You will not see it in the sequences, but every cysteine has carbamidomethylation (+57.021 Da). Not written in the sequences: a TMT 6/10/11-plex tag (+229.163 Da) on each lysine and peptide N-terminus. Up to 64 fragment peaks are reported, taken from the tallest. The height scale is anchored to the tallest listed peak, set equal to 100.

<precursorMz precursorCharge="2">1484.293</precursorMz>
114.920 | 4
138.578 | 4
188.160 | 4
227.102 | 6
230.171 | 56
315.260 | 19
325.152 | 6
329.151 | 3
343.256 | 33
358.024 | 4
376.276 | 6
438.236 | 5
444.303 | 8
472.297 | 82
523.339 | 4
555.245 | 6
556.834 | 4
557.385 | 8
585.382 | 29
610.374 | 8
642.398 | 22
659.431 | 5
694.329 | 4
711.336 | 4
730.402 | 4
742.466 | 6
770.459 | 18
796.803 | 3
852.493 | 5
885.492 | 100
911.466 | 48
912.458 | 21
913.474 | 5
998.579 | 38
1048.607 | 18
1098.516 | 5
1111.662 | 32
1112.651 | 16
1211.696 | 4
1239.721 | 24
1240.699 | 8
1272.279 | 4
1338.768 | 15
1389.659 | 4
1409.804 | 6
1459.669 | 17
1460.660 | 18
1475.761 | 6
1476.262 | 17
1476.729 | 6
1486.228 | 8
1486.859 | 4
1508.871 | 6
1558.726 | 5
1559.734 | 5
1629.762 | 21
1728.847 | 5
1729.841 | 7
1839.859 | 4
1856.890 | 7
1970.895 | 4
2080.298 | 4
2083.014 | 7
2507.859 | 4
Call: LEIGQDLIQVAVAQYADTVRPEFY
Confidence: 99%
Mods: only the fixed ones | Monoisotopic mass: 2966.5592 Da | Explained intensity: 79% | Cleavages seen: 16 of 23 | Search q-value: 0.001 | Protein match: Collagen alpha-3(VI) chain (COL6A3, P12111) | Position in protein: 475-498 | Measured neutral mass: 2966.571 Da
Ions assigned:
114.920 | 4 [none]
138.578 | 4 [none]
188.160 | 4 [none]
227.102 | 6 [int. PE]
230.171 | 56 [whole tag]
315.260 | 19 [a1]
325.152 | 6 [none]
329.151 | 3 [y2]
343.256 | 33 [b1]
358.024 | 4 [none]
376.276 | 6 [none]
438.236 | 5 [none]
444.303 | 8 [a2]
472.297 | 82 [b2]
523.339 | 4 [none]
555.245 | 6 [y4]
556.834 | 4 [none]
557.385 | 8 [a3]
585.382 | 29 [b3]
610.374 | 8 [none]
642.398 | 22 [b4]
659.431 | 5 [none]
694.329 | 4 [y5-NH3]
711.336 | 4 [y5]
730.402 | 4 [none]
742.466 | 6 [a5]
770.459 | 18 [b5]
796.803 | 3 [none]
852.493 | 5 [none]
885.492 | 100 [b6]
911.466 | 48 [y7]
912.458 | 21 [none]
913.474 | 5 [none]
998.579 | 38 [b7]
1048.607 | 18 [none]
1098.516 | 5 [none]
1111.662 | 32 [b8]
1112.651 | 16 [none]
1211.696 | 4 [none]
1239.721 | 24 [b9]
1240.699 | 8 [none]
1272.279 | 4 [none]
1338.768 | 15 [b10]
1389.659 | 4 [none]
1409.804 | 6 [b11]
1459.669 | 17 [y12]
1460.660 | 18 [y12 isotope]
1475.761 | 6 [prec-NH3²⁺]
1476.262 | 17 [prec-NH3²⁺ isotope]
1476.729 | 6 [none]
1486.228 | 8 [none]
1486.859 | 4 [none]
1508.871 | 6 [b12]
1558.726 | 5 [y13]
1559.734 | 5 [y13 isotope]
1629.762 | 21 [y14]
1728.847 | 5 [y15]
1729.841 | 7 [y15 isotope]
1839.859 | 4 [y16-NH3]
1856.890 | 7 [y16]
1970.895 | 4 [none]
2080.298 | 4 [none]
2083.014 | 7 [none]
2507.859 | 4 [none]

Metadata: The origin of the sample is Homo sapiens. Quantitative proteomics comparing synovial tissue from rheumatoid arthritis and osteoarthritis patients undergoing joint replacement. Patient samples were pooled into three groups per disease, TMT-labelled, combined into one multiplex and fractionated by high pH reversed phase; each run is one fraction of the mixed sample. Synovial tissue lysed in SDT buffer (SDS, Tris, DTT), trypsin digestion, TMT labelling, high pH reversed-phase fractionation into fractions, LC-MS/MS on Q Exactive. Recorded for this sample: run type: fraction series; material: synovial tissue; mixed groups: rheumatoid arthritis pools and osteoarthritis pools; extract: high pH reversed-phase peptide fraction. The proteins underwent trypsin digestion. For these measurements the instrument was Q Exactive and fragmentation was done by HCD.